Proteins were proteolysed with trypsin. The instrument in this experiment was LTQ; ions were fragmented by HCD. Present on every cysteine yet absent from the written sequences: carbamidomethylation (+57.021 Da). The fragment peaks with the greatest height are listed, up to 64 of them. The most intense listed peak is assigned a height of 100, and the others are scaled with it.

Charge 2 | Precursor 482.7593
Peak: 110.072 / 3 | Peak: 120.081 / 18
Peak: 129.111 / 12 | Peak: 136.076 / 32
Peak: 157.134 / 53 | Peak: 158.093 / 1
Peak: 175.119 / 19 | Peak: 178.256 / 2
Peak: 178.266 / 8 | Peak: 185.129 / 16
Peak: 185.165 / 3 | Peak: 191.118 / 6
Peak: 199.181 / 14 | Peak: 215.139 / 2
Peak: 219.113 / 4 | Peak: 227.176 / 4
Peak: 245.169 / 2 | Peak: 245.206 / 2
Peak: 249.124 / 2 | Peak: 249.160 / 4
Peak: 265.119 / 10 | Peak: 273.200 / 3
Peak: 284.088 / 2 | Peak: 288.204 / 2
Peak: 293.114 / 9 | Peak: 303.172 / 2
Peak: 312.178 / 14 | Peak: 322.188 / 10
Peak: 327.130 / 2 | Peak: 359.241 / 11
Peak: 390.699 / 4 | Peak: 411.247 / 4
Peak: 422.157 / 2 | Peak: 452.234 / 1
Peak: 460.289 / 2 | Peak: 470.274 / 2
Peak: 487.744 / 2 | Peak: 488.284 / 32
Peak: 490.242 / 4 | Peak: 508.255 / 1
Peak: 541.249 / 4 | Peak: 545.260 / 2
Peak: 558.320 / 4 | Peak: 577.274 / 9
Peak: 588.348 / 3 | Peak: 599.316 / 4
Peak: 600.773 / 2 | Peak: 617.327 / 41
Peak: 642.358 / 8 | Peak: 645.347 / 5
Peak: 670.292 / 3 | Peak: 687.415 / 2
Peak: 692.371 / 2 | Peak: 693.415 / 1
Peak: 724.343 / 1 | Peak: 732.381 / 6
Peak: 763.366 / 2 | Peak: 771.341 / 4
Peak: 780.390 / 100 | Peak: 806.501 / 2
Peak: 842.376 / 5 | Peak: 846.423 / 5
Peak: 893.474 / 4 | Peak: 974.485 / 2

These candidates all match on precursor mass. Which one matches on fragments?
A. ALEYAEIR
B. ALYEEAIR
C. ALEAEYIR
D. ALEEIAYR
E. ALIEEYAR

It's B: ALYEEAIR. Count the b and y ions that match: 7 for A, 9 for B, 6 for C, 5 for D and 5 for E.

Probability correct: 99%
Assigned peaks:
- 136.076: immonium Y
- 157.134: a2
- 158.093: y1-NH3
- 175.119: y1
- 185.129: b2
- 265.119: internal-YE-CO
- 288.204: y2
- 293.114: internal-YE
- 359.241: y3
- 390.699: y6²⁺
- 422.157: internal-YEE
- 470.274: y4-H2O
- 488.284: y4
- 599.316: y5-H2O
- 617.327: y5
- 763.366: y6-NH3
- 780.390: y6
- 893.474: y7